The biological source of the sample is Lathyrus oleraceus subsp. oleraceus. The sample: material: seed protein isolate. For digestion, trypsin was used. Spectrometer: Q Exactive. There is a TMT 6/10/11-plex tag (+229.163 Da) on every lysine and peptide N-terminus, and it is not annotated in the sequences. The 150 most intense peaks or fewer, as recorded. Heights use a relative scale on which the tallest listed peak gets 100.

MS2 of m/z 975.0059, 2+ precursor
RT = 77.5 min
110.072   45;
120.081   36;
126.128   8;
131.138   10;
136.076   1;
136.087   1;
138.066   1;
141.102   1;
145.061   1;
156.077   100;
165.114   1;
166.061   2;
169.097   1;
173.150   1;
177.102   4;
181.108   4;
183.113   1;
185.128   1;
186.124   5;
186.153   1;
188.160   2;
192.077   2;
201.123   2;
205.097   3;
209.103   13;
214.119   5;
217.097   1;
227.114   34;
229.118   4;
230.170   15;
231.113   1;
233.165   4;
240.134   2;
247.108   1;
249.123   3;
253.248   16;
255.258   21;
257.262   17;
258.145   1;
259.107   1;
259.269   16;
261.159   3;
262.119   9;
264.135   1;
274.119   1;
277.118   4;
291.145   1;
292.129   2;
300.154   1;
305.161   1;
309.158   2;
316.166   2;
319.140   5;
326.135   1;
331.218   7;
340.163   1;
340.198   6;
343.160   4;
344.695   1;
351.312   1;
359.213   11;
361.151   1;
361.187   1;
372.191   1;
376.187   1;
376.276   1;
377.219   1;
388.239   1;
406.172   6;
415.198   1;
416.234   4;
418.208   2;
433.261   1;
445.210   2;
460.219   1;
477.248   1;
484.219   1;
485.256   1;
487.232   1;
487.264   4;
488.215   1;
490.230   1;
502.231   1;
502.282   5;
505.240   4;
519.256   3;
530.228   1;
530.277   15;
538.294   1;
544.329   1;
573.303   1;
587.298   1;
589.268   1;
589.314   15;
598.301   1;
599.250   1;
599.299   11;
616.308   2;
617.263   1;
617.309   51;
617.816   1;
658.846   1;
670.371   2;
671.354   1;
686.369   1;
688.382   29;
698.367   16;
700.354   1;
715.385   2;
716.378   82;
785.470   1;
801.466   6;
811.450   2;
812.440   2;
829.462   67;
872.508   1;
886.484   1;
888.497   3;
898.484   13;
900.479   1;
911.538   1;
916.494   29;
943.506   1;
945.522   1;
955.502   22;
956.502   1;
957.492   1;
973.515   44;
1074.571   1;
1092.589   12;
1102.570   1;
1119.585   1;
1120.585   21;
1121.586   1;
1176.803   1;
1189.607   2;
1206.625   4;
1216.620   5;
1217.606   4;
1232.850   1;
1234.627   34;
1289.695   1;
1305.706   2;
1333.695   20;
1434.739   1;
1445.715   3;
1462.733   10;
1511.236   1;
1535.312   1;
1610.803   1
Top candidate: EGNSVLSGFNVEFLAH, probability 0.99
Modifications: only the fixed ones
Formula: C85[13C]4H134N21[15N]O27
Error: +4.1 ppm
Bond coverage: 14 of 15
Precursor neutral mass: 1947.997 Da
Cleavage: one end was not made by the enzyme
Order not fixed by the main ion series: G8-F9
Peak annotations:
mz,ion
110.072,imm. H
120.081,imm. F
126.128,reporter
131.138,reporter
138.066,y1-H2O
145.061,internal-SG
156.077,y1
177.102,internal-GF-CO
183.113,internal-LS-H2O
185.128,internal-LA
186.124,internal-NV-CO
201.123,internal-LS
205.097,internal-GF
209.103,y2-H2O
214.119,internal-NV
227.114,y2
229.118,internal-VE
230.170,intact tag
233.165,internal-FL-CO
240.134,internal-LSG-H2O
249.123,internal-EF-CO
258.145,internal-LSG
259.107,internal-EF-H2O
261.159,internal-FL
262.119,internal-FN
274.119,internal-SGF-H2O
277.118,internal-EF
292.129,internal-SGF
319.140,internal-GFN
331.218,a1
340.198,y3
343.160,internal-NVE
359.213,b1
361.187,internal-FNV
376.187,internal-VEF
388.239,a2
406.172,internal-SGFN
416.234,b2
418.208,internal-GFNV
487.264,y4
490.230,internal-FNVE
502.282,a3
530.277,b3
589.314,a4
598.301,y5-H2O
599.299,b4-H2O
616.308,y5
617.309,b4
688.382,a5
698.367,b5-H2O
716.378,b5
801.466,a6
811.450,b6-H2O
812.440,b6-NH3
829.462,b6
888.497,a7
898.484,b7-H2O
916.494,b7
955.502,b8-H2O
956.502,b8-H2O isotope
1092.589,a9
1102.570,b9-H2O
1120.585,b9
1121.586,b9 isotope
1206.625,a10
1216.620,b10-H2O
1217.606,b10-NH3
1234.627,b10
1305.706,a11
1333.695,b11
1434.739,a12
1445.715,b12-NH3
1462.733,b12